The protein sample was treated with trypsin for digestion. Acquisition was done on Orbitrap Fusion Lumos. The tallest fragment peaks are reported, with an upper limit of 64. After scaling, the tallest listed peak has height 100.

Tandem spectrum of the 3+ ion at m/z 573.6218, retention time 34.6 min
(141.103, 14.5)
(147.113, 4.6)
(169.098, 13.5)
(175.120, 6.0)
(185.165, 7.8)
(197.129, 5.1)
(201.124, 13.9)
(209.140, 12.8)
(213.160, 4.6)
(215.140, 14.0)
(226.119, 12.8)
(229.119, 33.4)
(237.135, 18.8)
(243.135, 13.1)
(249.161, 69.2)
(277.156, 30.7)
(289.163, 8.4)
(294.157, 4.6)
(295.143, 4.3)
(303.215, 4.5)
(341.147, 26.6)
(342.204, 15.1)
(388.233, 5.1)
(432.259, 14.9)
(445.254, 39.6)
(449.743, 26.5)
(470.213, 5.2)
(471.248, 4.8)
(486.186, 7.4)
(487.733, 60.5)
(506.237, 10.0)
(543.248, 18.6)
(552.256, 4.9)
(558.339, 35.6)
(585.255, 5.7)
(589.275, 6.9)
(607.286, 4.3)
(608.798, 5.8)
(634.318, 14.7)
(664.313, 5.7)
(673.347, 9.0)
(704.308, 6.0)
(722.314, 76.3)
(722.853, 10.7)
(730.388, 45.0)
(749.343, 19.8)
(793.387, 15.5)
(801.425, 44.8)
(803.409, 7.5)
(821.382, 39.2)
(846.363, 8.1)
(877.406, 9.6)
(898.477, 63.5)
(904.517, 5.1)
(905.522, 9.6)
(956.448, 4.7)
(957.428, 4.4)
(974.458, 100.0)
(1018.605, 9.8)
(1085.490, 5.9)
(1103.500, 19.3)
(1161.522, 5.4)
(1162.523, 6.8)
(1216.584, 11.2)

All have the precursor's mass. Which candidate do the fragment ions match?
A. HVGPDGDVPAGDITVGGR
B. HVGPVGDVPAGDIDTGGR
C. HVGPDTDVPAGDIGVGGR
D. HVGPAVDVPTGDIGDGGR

Final answer: C, HVGPDTDVPAGDIGVGGR. Looking at matched b and y ions, we get 6 for A, 4 for B, 16 for C and 4 for D.

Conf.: 99%
Matched peaks: 141.103 internal-PA-CO; 169.098 internal-PA; 175.120 y1; 197.129 internal-VP; 201.124 internal-DI-CO; 209.140 a2; 226.119 internal-PAG; 229.119 internal-DI; 237.135 b2; 289.163 y3; 294.157 b3; 295.143 b6-H2O^2; 341.147 internal-PAGD; 388.233 y4; 445.254 y5; 449.743 y10^2; 506.237 b5; 558.339 y6; 589.275 b6-H2O; 607.286 b6; 704.308 b7-H2O; 722.314 b7; 730.388 y8; 793.387 a8; 801.425 y9; 821.382 b8; 898.477 y10; 1161.522 b12; 1162.523 b12+i